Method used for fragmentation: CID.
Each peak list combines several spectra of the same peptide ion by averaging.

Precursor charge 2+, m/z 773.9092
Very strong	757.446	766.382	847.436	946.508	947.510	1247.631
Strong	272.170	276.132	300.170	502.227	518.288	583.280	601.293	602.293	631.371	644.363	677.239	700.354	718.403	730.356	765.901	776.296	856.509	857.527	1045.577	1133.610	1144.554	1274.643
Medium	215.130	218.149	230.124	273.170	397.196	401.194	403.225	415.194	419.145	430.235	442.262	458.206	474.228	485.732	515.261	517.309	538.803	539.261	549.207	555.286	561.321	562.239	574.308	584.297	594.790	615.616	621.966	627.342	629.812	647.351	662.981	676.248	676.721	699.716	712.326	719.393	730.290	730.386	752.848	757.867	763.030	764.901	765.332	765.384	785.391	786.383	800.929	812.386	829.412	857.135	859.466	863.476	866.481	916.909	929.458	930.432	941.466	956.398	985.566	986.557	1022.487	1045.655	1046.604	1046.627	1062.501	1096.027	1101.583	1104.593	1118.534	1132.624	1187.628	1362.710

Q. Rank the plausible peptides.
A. WLDSVVESISNVAK
Chance of being right: 0.99
Alternatives: none close

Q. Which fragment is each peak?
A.
  947.510 y9 M+1
  946.508 y9
  1247.631 y12
  847.436 y8
  518.288 y5
  272.170 a2
  718.403 y7
  1045.577 y10
  583.280 b5-H2O
  300.170 b2
  631.371 y6
  601.293 b5
  700.354 b6
  502.227 b4
  401.194 DSVV internal
  765.384 prec-NH3^2+
  474.228 a4
  829.412 b7
  415.194 b3
  218.149 y2
  273.170 a2 M+1
  1132.624 y11
  764.901 prec-H2O^2+

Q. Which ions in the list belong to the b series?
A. b2, b3, b4, b5, b6 and b7.

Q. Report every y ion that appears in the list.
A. y2, y5, y6, y7, y8, y9, y10, y11 and y12.

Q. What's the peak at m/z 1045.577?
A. At m/z 1045.577 the ion is y10, which denotes the last 10 residues (VVESISNVAK), charge 1+.